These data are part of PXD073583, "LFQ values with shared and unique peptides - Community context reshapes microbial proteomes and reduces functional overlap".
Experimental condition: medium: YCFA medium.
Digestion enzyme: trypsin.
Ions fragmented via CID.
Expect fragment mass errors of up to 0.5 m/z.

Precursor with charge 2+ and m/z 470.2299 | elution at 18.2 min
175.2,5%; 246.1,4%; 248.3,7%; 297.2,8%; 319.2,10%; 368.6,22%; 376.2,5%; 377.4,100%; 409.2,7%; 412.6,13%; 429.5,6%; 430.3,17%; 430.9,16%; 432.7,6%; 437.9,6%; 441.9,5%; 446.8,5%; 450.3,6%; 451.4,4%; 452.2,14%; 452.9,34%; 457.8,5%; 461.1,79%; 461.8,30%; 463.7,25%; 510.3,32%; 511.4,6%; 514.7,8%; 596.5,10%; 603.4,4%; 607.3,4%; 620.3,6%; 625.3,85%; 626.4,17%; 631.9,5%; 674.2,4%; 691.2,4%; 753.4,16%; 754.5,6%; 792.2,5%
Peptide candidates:
1. GEKDTYAR - 99%
Modifications: none
Elemental formula: C39H62N12O15
Calculated mass: 938.4458 Da
Matched intensity: 60%
Bonds covered: 7 of 7
Protein: Putative aldouronate transport system substrate-binding protein (SAMN02745229_03502, A0A1M6DBY3)
Position in protein: 210-217
Measured neutral mass: 938.445 Da
Fragment matches: 175.2 [y1], 246.1 [y2], 297.2 [b3-H2O], 377.4 [y6^2+], 409.2 [y3], 430.3 [b4], 441.9 [y7^2+], 461.1 [parent-H2O^2+], 510.3 [y4], 511.4 [y4 iso1], 607.3 [y5-H2O], 625.3 [y5], 626.4 [y5 iso1], 753.4 [y6], 754.5 [y6 iso1]